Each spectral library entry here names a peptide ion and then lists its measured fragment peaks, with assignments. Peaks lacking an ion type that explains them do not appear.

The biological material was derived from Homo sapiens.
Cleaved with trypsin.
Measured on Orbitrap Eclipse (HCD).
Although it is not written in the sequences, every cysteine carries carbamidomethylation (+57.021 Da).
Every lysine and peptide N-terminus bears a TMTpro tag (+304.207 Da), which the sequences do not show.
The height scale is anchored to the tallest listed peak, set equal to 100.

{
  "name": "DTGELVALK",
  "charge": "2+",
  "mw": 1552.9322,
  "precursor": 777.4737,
  "moz": [820.436, 919.504, 707.352, 451.320, 990.542, 635.441, 420.241, 564.404, 305.214, 1103.624, 792.441, 734.509, 679.357, 847.593, 521.289, 1134.702, 891.509, 578.309, 288.118, 401.203, 802.425, 1033.657, 972.532, 493.294, 689.341],
  "intensity": [100, 98, 91, 84, 71, 62, 57, 45, 34, 27, 27, 24, 17, 16, 14, 13, 11, 11, 7, 7, 6, 6, 4, 3, 3],
  "ion": ["b5", "b6", "b4", "y1", "b7", "y3", "b1", "y2", "cleaved tag", "b8", "a5", "y4", "a4", "y5", "b2", "y8", "a6", "b3", "TGE internal", "TGEL internal", "b5-H2O", "y7", "b7-H2O", "a2", "b4-H2O"]
}
Chance of being right: 99%

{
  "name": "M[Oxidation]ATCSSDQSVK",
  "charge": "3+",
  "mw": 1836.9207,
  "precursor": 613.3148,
  "moz": [451.319, 637.419, 550.388, 624.334, 452.249, 523.286, 305.214, 784.365, 1009.456, 606.323, 871.396, 560.336, 459.288, 450.127, 1073.453, 958.430, 894.427, 853.384, 374.238, 807.401, 756.370, 495.293],
  "intensity": [100, 41, 39, 36, 30, 28, 16, 15, 10, 9, 9, 8, 7, 6, 6, 6, 5, 5, 5, 4, 4, 4],
  "ion": ["y1", "y3", "y2", "b3", "b1", "b2", "cleaved tag", "b4", "b7-CH4SO", "b3-H2O", "b5", "b3-CH4SO", "b2-CH4SO", "CSSD internal", "b7", "b6", "b6-CH4SO", "b5-H2O", "y4-H2O++", "b5-CH4SO", "a4", "a2"]
}
Chance of being right: 99%

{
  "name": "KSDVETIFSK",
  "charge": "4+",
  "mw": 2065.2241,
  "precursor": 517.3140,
  "moz": [470.291, 584.347, 538.352, 451.320, 625.865, 120.081, 634.870, 519.825, 685.419, 305.214, 369.262, 207.113, 667.409, 691.412, 682.407, 412.778, 1012.566, 1011.563, 434.297, 235.107, 269.679, 343.213, 798.504],
  "intensity": [100, 90, 72, 61, 60, 56, 55, 45, 37, 14, 7, 6, 5, 5, 5, 3, 3, 3, 3, 2, 2, 2, 2],
  "ion": ["b3++", "b5++", "y2", "y1", "b6-H2O++", "Imm-F", "b6++", "b4++", "y3", "cleaved tag", "b1++", "FS-CO internal", "y3-H2O", "b7++", "b7-H2O++", "b2++", "y6-NH3 isotope", "y6-NH3", "y1-NH3", "FS internal", "y2++", "y3++", "y4"]
}
Chance of being right: 99%

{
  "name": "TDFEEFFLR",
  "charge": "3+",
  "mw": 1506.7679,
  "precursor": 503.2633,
  "moz": [521.288, 120.080, 582.339, 711.381, 435.271, 175.118, 668.357, 797.398, 288.203, 271.176, 640.361, 406.262, 693.371, 305.214, 267.149, 277.118, 249.123, 233.164, 926.442, 840.422, 295.144, 822.413, 769.405, 158.092, 241.081, 418.244, 259.092, 261.159, 898.441, 908.437],
  "intensity": [100, 94, 40, 37, 30, 29, 27, 16, 15, 12, 12, 11, 9, 8, 8, 8, 7, 7, 7, 7, 6, 6, 6, 5, 5, 5, 5, 4, 2, 2],
  "ion": ["b2", "Imm-F", "y4", "y5", "y3", "y1", "b3", "b4", "y2", "y2-NH3", "a3", "b1", "y5-H2O", "cleaved tag", "FF-CO internal", "FE internal", "FE-CO internal", "FL-CO internal", "b5", "y6", "FF internal", "y6-H2O", "a4", "y1-NH3", "EE-H2O internal", "y3-NH3", "EE internal", "FL internal", "a5", "b5-H2O"]
}
Chance of being right: 99%

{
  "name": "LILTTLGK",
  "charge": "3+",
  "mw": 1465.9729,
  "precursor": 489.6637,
  "moz": [418.297, 508.339, 531.381, 644.464, 390.302, 305.213, 621.423, 727.501, 451.318, 828.548, 846.559, 745.512, 722.470, 503.386],
  "intensity": [100, 67, 56, 27, 25, 15, 13, 13, 11, 11, 6, 5, 4, 3],
  "ion": ["b1", "y2", "b2", "b3", "a1", "cleaved tag", "y3", "b4-H2O", "y1", "b5-H2O", "b5", "b4", "y4", "a2"]
}
Chance of being right: 99%